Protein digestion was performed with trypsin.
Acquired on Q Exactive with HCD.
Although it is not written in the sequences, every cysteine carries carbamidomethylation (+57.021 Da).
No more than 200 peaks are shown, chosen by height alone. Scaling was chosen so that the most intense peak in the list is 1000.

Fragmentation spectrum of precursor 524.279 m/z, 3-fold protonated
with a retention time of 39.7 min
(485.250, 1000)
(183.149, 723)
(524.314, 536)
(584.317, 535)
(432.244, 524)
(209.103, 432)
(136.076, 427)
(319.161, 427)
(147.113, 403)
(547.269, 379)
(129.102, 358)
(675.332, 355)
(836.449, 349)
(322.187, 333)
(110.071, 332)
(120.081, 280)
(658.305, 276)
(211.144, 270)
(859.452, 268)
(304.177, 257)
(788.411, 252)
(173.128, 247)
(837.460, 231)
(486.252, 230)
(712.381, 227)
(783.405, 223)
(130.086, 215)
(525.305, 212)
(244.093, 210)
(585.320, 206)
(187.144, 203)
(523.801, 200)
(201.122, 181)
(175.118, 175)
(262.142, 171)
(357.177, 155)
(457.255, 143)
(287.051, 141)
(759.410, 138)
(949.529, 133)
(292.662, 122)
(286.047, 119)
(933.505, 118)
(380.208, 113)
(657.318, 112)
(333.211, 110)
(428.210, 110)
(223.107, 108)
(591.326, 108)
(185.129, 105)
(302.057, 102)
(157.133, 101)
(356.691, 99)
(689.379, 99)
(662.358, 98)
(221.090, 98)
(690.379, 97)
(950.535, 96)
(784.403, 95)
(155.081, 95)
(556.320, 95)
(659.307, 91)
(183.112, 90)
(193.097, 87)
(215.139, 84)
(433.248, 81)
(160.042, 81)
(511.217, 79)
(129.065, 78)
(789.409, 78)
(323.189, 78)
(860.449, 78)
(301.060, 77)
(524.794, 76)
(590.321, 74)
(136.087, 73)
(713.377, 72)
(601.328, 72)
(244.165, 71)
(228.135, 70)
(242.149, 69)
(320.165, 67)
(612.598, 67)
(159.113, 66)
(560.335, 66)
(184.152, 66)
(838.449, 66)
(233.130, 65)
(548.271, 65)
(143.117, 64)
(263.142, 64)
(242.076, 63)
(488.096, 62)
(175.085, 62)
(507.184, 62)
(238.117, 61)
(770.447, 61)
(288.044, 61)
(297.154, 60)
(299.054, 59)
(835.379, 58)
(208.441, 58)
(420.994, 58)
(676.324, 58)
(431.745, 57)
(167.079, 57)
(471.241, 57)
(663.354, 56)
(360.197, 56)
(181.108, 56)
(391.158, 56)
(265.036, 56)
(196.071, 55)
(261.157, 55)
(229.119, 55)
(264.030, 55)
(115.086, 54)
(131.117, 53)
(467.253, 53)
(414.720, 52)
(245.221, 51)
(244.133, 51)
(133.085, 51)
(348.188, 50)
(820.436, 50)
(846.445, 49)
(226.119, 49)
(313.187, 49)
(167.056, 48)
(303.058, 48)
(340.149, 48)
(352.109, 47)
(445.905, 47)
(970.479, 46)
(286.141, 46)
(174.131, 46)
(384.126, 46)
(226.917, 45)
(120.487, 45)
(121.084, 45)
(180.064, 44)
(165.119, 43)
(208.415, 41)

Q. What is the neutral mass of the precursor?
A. From (m/z − 1.00728) × 3 we get 1569.815 Da.

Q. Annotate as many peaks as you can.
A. y1 +K (147.11) | y2 +D (262.14) | y3 +G (319.16) | y4 +I (432.24) | y5 +D (547.27) | y6 +Q (675.33) | y7 +L (788.41) | y8 +A (859.45) | b2 +HA (209.10) | b3 +L (322.19) | b4 +Y (485.25) | b5 +V (584.32) | b5^2 (292.66) | b6 +Q (712.38) | b6^2 (356.69) | b7 +A (783.41) | y1-H2O (129.10) | y1-NH3 (130.09) | y2-H2O (244.13) | y6-H2O (657.32) | y6-NH3 (658.31) | y9-NH3 (970.48) | b3-H2O (304.18) | a2 (181.11) | a4 (457.26) | a5 (556.32) | internal AL-CO (157.13) | internal AL (185.13) | internal DI-CO (201.12) | internal VQ (228.14) | internal DI (229.12) | internal LQ (242.15) | internal QD (244.09) | internal DIG (286.14) | internal QAL (313.19) | internal LQD (357.18) | internal ALQD (428.21) | H immonium (110.07) | Y immonium (136.08) | y2+i (263.14) | y3+i (320.17) | b3+i (323.19) | y4+i (433.25) | b4+i (486.25) | y5+i (548.27) | b5+i (585.32) | y6-NH3+i (659.31) | b7+i (784.40) | y7+i (789.41) | y8+i (860.45)

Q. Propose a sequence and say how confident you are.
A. HALYVQALQDIGDK 0.99

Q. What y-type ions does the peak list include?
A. y1, y2, y3, y4, y5, y6, y7 and y8.

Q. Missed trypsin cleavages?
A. The peptide contains none.

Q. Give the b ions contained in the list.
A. b2, b3, b4, b5, b6 and b7.